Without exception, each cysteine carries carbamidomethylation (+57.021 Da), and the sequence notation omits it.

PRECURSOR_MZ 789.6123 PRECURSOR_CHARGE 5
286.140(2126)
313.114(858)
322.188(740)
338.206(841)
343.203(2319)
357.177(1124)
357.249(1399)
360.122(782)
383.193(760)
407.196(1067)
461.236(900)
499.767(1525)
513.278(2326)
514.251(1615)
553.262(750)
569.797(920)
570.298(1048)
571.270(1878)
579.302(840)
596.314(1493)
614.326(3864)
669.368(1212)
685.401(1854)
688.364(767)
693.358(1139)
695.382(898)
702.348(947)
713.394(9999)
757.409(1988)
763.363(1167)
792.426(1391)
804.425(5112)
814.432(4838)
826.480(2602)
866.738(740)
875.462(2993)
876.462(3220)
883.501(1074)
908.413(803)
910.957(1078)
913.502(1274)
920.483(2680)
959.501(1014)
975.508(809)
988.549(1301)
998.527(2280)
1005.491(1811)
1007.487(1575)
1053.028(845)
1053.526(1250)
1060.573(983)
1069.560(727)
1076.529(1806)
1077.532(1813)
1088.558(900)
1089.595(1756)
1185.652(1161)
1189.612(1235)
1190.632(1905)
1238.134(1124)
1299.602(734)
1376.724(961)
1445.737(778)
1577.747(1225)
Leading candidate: AGRIDTVLGDASALEEGLLNKPGGKEYEFVGPSLTDPK (prob. 90%)
Precursor mass error: +0.9 ppm; Explained intensity: 46%; Cleavages seen: 14 of 37; Observed mass: 3943.025 Da; Order not fixed by the main ion series: A1-D5, S12-E15, E16-K21, P22-Y27, P32-K38
Assignments: 713.394 b7 | 814.432 y8 | 614.326 b6 | 826.480 b8 | 513.278 b5 | 998.527 b10 | 286.140 int(LGD) | 757.409 y7 | 685.401 a7 | 514.251 int(PSLTD) | 499.767 b10++ | 596.314 b6-H2O | 913.502 y9 | 1189.612 y11 | 1238.134 y23++ | 357.177 int(LGDA) | 910.957 y17++ | 883.501 b9 | 570.298 b12-H2O++ isotope | 1060.573 y10 | 569.797 b12-H2O++ | 695.382 b7-H2O | 1069.560 b11
Further peaks fit a co-eluting peptide: IAHLEEVQPSALAELNEIMEK [z=3] - 322.188 b3 | 407.196 y3 | 693.358 b6 | 763.363 y6 | 792.426 b7 | 920.483 b8 | 1005.491 y8 | 1076.529 y9

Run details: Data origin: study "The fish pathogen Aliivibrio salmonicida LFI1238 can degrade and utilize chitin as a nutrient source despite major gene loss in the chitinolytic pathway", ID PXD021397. The sample material stems from Aliivibrio salmonicida LFI1238. Cultures in minimal medium with 1% beta-chitin harvested at mid-exponential phase; supernatant, pellet and chitin-bound fractions; BugBuster lysis, TCA precipitation, short SDS-gel cleanup, in-gel trypsin digestion, C18 ZipTip; label-free LC-MS/MS on Q Exactive. Recorded for this sample: strain: LFI1238; medium: minimal medium with 1% beta-chitin as sole carbon source; time: mid-exponential phase. Cleavage enzyme: trypsin. Instrument and fragmentation method: Q Exactive, HCD.